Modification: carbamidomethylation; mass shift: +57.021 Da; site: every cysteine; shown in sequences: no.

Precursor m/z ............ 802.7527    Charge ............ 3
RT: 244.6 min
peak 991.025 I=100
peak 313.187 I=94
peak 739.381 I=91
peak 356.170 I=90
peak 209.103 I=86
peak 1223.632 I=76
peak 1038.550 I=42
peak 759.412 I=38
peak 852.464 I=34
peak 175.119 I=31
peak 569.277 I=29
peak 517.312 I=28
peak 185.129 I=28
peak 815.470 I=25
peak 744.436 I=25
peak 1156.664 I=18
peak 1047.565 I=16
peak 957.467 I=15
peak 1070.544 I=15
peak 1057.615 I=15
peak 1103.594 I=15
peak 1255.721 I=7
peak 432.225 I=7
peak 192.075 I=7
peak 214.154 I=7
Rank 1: AHFVGLSMGGLIGQWLGIHAGER (99%)
Modified residues: none
Molecular formula: C109H168N32O28S
Monoisotopic mass: 2405.2427 Da
Error: -2.7 ppm
Protein match: 3-oxoadipate enol-lactonase 2 (pcaD, Q88N36)
Position in protein: 89-111
Taxon: Pseudomonas putida
Fragment annotation: 175.12 [y_1+], 209.10 [b_2+], 356.17 [b_3+], 432.23 [y_4+], 569.28 [y_5+], 739.38 [y_7+], 852.46 [y_8+], 957.47 [b_10+], 1038.55 [y_9+], 1070.54 [b_11+], 1223.63 [y_11+]

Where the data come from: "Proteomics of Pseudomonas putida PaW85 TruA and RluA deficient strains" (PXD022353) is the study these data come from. Sampled organism(s): Pseudomonas putida KT2440. Sample conditions: strain: PaW85 (KT2440 isogenic); material: whole cells; genotype: wild type; medium: M9 glucose + casamino acids; time: mid-log phase. Proteolysis: trypsin. Data acquired on LTQ Orbitrap XL.